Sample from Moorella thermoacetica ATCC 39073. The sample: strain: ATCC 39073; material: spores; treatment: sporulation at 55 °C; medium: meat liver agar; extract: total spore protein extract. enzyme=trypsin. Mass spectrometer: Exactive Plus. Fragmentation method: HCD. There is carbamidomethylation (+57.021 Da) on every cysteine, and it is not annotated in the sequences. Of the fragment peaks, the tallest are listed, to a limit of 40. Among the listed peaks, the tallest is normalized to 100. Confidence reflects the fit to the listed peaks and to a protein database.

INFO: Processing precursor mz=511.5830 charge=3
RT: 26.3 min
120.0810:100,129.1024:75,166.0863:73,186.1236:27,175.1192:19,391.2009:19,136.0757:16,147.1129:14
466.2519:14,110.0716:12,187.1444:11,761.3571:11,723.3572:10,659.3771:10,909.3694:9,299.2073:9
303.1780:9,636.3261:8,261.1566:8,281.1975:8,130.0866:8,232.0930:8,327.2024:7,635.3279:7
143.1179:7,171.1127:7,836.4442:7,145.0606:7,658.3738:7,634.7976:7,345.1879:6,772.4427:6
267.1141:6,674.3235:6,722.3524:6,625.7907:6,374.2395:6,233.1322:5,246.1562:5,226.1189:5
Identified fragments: {"y_1 +F": 166.0863, "b_12++": 634.7976, "b_12-H2O++": 625.7907, "imm(H)": 110.0716, "imm(F)": 120.0810}
Candidates:
1. VKEHQDGQSTTGVF - 60%
Measured neutral mass: 1531.727 Da